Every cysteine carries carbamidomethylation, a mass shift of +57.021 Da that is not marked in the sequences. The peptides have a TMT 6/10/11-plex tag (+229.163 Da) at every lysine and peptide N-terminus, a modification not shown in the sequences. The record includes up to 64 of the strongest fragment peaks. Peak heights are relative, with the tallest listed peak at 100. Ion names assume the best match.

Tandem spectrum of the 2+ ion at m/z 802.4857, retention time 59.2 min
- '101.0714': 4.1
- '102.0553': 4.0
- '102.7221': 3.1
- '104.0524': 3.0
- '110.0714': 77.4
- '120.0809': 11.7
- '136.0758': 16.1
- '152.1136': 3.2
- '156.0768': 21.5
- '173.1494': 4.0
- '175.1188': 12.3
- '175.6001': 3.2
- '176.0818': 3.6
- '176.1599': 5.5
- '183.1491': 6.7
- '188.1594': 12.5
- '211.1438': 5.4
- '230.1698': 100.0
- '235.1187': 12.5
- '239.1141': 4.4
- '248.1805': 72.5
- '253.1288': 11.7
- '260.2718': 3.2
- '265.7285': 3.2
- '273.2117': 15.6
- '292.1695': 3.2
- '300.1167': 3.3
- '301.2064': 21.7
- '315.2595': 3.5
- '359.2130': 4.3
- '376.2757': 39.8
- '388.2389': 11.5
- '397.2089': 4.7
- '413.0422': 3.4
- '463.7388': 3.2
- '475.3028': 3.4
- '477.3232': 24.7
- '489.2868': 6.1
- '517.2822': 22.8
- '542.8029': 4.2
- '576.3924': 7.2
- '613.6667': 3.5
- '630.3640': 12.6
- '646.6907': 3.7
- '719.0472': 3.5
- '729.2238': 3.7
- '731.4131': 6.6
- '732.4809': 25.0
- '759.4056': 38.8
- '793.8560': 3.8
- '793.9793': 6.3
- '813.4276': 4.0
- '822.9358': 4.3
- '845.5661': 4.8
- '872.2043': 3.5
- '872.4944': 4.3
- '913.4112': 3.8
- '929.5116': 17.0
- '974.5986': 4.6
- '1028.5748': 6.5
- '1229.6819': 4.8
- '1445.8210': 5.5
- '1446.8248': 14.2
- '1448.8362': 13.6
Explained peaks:
y1 +K: 376.28
y2 +T: 477.32
y3 +V: 576.39
y5 +GV: 732.48
y6 +I: 845.57
y7 +E: 974.60
b1 +A: 301.21
b2 +S: 388.24
b3 +E: 517.28
b4 +L: 630.36
b5 +E: 759.41
b6 +I: 872.49
b7 +G: 929.51
b8 +V: 1028.57
a1: 273.21
a3: 489.29
a5: 731.41
parent-NH3++: 793.98
imm E: 102.06
cleaved tag: 230.17
Sequence: ASELEIGVVTK [firm]
Modifications: only the fixed ones
Chemical formula: C66[13C]8H128N14[15N]2O22
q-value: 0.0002
Source protein: Proteasome subunit alpha type (psma6l, I3KIK7)
Location: 212-222
Precursor neutral mass: 1602.957 Da
Residues the ladder does not order: none

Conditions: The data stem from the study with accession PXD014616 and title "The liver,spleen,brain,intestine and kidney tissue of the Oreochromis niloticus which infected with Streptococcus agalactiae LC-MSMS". The analysed material came from Oreochromis niloticus niloticus. Conditions of this sample: fraction: 10. Proteins were subjected to digestion with trypsin. Mass spectrometer: Q Exactive. Fragmentation method: HCD.